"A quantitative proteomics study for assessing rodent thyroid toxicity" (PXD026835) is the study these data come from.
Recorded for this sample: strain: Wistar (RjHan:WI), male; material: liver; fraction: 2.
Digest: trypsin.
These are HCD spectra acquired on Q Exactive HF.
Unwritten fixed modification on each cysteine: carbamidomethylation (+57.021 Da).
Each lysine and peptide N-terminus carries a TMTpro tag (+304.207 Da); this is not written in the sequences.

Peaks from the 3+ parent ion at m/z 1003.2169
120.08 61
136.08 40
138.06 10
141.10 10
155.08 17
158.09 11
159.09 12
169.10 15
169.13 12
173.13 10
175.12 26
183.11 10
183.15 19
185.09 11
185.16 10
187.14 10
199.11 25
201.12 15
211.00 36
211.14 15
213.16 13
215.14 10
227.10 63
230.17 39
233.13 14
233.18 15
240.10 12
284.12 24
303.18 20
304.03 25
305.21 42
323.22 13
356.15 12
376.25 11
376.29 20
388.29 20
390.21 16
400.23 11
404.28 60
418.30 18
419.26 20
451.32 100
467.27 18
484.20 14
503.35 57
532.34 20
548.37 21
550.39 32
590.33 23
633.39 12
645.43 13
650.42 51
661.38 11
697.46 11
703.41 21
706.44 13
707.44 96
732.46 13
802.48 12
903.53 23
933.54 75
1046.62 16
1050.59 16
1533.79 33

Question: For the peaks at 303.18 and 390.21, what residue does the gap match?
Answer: Observed 87.03, residue mass 87.03, matched to serine (S).

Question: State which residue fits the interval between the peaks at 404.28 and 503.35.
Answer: Spacing 99.07 -> valine (V), residue mass 99.07.

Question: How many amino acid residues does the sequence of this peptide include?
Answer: Residues: 25.

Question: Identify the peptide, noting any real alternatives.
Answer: VVFGPELVTLDPEEQFTVLSLSAGR [confident]

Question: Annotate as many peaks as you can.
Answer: 120.08 -> immonium F; 155.08 -> int GP; 158.09 -> y_1-NH3; 173.13 -> int VT-CO; 175.12 -> y_1; 183.11 -> int VT-H2O; 185.16 -> int LV-CO; 187.14 -> int TL-CO; 199.11 -> int PE-CO; 201.12 -> int VT; 213.16 -> int LV; 215.14 -> int TL; 227.10 -> int PE; 284.12 -> int GPE; 303.18 -> y_3; 305.21 -> whole tag; 356.15 -> int PEE; 376.29 -> a_1; 390.21 -> y_4; 404.28 -> b_1; 484.20 -> int PEEQ; 503.35 -> b_2; 590.33 -> y_6; 650.42 -> b_3; 703.41 -> y_7; 707.44 -> b_4; 802.48 -> y_8; 903.53 -> y_9; 933.54 -> b_6; 1046.62 -> b_7; 1050.59 -> y_10; 1533.79 -> y_14

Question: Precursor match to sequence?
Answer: m/z calculated: 1003.2152. Resulting error: +1.7 ppm.